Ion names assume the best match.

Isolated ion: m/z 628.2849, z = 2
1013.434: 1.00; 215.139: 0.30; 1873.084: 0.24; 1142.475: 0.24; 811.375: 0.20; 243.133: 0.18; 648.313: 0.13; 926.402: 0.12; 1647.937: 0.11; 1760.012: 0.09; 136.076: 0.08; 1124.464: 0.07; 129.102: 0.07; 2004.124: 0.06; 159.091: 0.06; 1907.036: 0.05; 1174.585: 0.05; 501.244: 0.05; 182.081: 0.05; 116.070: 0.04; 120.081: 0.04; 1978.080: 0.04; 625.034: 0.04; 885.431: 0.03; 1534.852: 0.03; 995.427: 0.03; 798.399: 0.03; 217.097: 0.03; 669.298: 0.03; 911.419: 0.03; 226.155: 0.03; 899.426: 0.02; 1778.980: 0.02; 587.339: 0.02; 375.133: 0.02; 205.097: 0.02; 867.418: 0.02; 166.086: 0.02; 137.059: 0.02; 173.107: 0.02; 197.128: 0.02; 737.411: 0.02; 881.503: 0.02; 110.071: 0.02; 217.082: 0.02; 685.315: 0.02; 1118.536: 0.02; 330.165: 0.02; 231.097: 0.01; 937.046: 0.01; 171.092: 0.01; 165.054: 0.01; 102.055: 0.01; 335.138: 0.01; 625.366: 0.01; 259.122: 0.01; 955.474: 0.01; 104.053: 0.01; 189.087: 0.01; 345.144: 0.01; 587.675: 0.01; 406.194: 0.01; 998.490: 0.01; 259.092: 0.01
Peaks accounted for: y1+ at 182.081 | y2+ at 345.144 | y3+ at 501.244 | y4+ at 648.313 | y5+ at 811.375 | y5++ at 406.194 | y6+ at 926.402 | y7+ at 1013.434 | y8+ at 1142.475 | b2+ at 243.133 | b3+ at 330.165 | b7+ at 911.419 | y7-H2O+ at 995.427 | y8-H2O+ at 1124.464 | a2+ at 215.139 | int(ES-CO) at 189.087 | int(ES) at 217.082 | imm(E) at 102.055 | imm(F) at 120.081 | imm(Y) at 136.076
Peptide call: LESDYFRYY (prob. 0.99)
Elemental formula: C60H78N12O18
Monoisotopic mass: 1254.5557 Da
Precursor error: -0.4 ppm
Backbone bonds with an ion: 8 of 8
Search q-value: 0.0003
Observed mass: 1254.555 Da

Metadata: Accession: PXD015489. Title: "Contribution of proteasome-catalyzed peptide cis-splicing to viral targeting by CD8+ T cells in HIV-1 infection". Source species: Homo sapiens. Experimental condition: strain: C8166; material: T cell line cells; treatment: uninfected; extract: HLA class I-bound peptides (W6/32 immunoprecipitation). Digestion protocol: none (no protease). The experiment used Orbitrap Fusion Lumos as its mass spectrometer.